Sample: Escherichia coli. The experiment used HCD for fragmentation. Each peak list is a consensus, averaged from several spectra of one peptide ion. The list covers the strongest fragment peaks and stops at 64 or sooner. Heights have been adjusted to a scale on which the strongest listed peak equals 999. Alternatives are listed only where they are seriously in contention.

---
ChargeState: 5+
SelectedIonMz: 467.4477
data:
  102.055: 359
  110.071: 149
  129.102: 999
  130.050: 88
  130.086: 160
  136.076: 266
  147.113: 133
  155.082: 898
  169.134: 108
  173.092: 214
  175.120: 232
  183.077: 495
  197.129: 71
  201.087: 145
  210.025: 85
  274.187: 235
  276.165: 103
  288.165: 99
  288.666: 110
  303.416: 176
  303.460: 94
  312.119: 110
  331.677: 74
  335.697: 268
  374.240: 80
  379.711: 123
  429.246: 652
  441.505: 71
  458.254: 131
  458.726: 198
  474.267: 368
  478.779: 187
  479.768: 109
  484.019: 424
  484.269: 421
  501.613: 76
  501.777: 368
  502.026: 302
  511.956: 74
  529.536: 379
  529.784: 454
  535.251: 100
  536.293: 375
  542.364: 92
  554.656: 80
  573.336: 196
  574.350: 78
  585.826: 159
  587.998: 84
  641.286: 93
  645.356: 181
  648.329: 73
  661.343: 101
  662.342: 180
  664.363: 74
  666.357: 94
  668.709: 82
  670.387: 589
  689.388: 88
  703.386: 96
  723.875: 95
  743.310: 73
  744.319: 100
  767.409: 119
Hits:
- EAEAGNTKYAKVDGTKPVAEVR	confident
Mods: none
Elemental formula: C100H165N29O35
Theoretical neutral mass: 2332.2023 Da
Explained intensity: 33%
Cleavages seen: 10 of 21
Species: Escherichia coli
Stretches of unproven order: E1-A2, E3-N6, T7-K11, G14-K16, A19-E20
Peak identities:
- 670.387: y6
- 183.077: b2-H2O
- 536.293: y10²⁺
- 474.267: y4
- 102.055: a1
- 335.697: y6²⁺
- 136.076: Y immonium
- 274.187: y2
- 175.120: y1
- 173.092: a2
- 573.336: y5
- 478.779: y9²⁺
- 585.826: y11²⁺
- 201.087: b2
- 312.119: b3-H2O
- 587.998: y16³⁺
- 574.350: y5 M+1